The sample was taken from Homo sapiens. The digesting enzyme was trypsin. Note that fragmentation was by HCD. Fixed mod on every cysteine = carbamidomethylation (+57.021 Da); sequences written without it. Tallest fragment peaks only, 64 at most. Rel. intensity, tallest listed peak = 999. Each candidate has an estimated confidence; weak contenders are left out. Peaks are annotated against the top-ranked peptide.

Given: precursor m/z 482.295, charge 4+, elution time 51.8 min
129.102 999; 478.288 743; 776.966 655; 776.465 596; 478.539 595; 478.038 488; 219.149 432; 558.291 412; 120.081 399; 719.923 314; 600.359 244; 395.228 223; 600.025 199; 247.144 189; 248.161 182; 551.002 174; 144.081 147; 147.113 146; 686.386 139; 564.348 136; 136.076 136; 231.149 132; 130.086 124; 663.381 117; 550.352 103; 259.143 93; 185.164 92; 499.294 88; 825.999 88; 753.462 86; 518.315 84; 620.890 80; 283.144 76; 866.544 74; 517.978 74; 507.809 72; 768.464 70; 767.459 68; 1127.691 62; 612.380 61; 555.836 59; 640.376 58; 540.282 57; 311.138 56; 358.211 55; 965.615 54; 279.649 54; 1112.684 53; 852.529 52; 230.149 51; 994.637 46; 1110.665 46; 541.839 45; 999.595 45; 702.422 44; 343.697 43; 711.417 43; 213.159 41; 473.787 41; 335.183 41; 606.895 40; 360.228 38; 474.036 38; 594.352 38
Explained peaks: [(147.113, "y1 +K"), (248.161, "y2 +T"), (395.228, "y3 +F"), (558.291, "y4 +Y"), (279.649, "y4 2+"), (686.386, "y5 +K"), (343.697, "y5 2+"), (663.381, "y11 2+"), (719.923, "y12 2+ +L"), (776.465, "y13 2+ +L"), (517.978, "y13 3+"), (825.999, "y14 2+ +V"), (551.002, "y14 3+"), (600.025, "y15 3+ +F"), (507.809, "b9 2+"), (1127.691, "b10 +L"), (564.348, "b10 2+"), (620.890, "b11 2+ +L"), (129.102, "y1-H2O"), (130.086, "y1-NH3"), (230.149, "y2-H2O"), (540.282, "y4-H2O"), (335.183, "y5-NH3 2+"), (767.459, "y13-H2O 2+"), (259.143, "b2-NH3"), (358.211, "b3-NH3"), (499.294, "b9-NH3 2+"), (1110.665, "b10-NH3"), (555.836, "b10-NH3 2+"), (612.380, "b11-NH3 2+"), (478.038, "precursor-NH3 4+"), (185.164, "internal VL-CO"), (213.159, "internal VL"), (219.149, "internal FV-CO"), (247.144, "internal FV"), (283.144, "internal YF-CO"), (311.138, "internal YF"), (360.228, "internal FVL"), (120.081, "immonium F"), (136.076, "immonium Y"), (478.288, "precursor-NH3 4+ M+1"), (478.539, "precursor-NH3 4+ M+2"), (518.315, "y13 3+ M+1"), (600.359, "y15 3+ M+1"), (776.966, "y13 2+ M+1")]
Best hit: KFVLLAREGLLKYFTK
How sure: almost certain
Modified residues: none | Calculated monoisotopic mass: 1925.1502 Da | Backbone bonds with an ion: 12 of 15 | Species: Homo sapiens | Residues the ladder does not order: A6-G9